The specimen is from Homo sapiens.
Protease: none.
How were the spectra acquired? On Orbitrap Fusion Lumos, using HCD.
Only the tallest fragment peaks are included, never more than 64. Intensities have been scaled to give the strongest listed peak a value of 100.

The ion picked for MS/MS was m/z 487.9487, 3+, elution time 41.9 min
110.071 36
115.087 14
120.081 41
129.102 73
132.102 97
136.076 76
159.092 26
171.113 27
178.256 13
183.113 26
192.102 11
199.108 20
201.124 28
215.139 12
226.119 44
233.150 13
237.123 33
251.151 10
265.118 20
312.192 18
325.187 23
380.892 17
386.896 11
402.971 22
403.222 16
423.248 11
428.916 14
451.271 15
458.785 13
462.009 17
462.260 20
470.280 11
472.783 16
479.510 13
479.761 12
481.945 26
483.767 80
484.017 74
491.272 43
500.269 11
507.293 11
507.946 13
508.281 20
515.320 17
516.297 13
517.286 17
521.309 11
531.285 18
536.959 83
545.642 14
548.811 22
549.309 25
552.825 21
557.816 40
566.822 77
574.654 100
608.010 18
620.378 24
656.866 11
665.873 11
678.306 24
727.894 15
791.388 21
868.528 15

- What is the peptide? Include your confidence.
  YTKKVPQVSTPTL
Assignment confidence: very high
Close rivals: none

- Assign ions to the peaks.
  132.10  y1
136.08  Imm-Y
215.14  y2-H2O
233.15  y2
237.12  a2
265.12  b2
312.19  y3-H2O
325.19  int(VPQ)
423.25  b7^2+
472.78  b8^2+
481.95  prec-H2O^3+
500.27  y5-H2O
507.29  b9-H2O^2+
516.30  b9^2+
521.31  b4
557.82  b10-H2O^2+
566.82  b10^2+
620.38  b5
656.87  b12-H2O^2+
665.87  b12^2+

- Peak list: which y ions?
  y1 and y2.

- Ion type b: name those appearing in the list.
  b2, b4, b5, b7, b8, b9, b10 and b12.